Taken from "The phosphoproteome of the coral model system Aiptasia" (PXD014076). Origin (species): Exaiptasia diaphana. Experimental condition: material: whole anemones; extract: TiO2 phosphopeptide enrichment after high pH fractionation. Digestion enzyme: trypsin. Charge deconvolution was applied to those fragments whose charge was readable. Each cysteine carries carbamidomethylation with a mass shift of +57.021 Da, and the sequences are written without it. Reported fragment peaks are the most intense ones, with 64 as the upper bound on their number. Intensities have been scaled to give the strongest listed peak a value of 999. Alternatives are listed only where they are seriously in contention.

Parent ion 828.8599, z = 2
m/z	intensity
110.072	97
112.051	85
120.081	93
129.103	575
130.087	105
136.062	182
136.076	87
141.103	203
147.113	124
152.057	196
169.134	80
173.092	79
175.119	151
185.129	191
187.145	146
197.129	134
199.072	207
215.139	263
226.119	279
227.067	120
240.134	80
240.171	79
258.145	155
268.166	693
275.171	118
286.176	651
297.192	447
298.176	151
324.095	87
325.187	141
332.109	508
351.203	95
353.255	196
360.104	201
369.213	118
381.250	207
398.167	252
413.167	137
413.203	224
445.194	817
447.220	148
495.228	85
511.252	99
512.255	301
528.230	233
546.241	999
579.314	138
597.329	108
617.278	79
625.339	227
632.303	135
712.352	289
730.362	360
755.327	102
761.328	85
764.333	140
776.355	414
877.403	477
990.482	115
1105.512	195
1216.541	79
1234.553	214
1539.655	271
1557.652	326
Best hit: GVS[Phospho]VEDLTGSGQGDQK [0.99]
Modifications: phosphorylation on S3 | Chemical formula: C63H106N19O31P | Mass error: +0.8 ppm | Order taken from the database: G1-S3, G9-S10, G11-Q12, G13-D14
Annotated peaks:
mz,ion
129.103,a2
130.087,y1-NH3
147.113,y1
226.119,b3-H3PO4
258.145,y2-NH3
275.171,y2
324.095,b3
325.187,b4-H3PO4
447.220,y4
632.303,y6
776.355,y8
877.403,y9
990.482,y10
1105.512,y11
1216.541,y12-H2O
1234.553,y12